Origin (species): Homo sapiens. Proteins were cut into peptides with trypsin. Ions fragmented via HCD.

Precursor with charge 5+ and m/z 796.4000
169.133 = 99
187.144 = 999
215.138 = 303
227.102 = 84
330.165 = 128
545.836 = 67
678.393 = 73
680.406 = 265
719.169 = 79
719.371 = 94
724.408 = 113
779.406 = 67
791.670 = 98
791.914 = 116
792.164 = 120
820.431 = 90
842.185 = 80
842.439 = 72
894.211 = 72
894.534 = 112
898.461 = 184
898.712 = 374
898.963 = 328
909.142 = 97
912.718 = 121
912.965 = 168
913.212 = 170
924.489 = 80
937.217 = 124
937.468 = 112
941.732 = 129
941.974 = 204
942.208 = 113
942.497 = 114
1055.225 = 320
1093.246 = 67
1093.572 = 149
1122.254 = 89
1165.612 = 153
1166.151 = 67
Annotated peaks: 724.41 y6; 924.49 y15²⁺; 820.43 y21³⁺; 909.14 y23³⁺; 1055.23 y27³⁺; 1093.57 y28³⁺; 215.14 b2; 330.17 b3; 187.14 a2
Proposed sequence: TLDGPESN[+0.9840]PLEVHEEPLSGKMEIFTLFNKPKSHQK - 0.65 or TLDGPESNPLEVHEEPLSGKMEIFTLFNKPKSHQK picked at isotope +1 - 0.15 or TLDGPESNPLEVHEEPLSGKMEIFTLFN[+0.9840]KPKSHQK - 0.10
Protein: Raftlin (RFTN1, Q14699)
Position in protein: 257-291
Taxon: Homo sapiens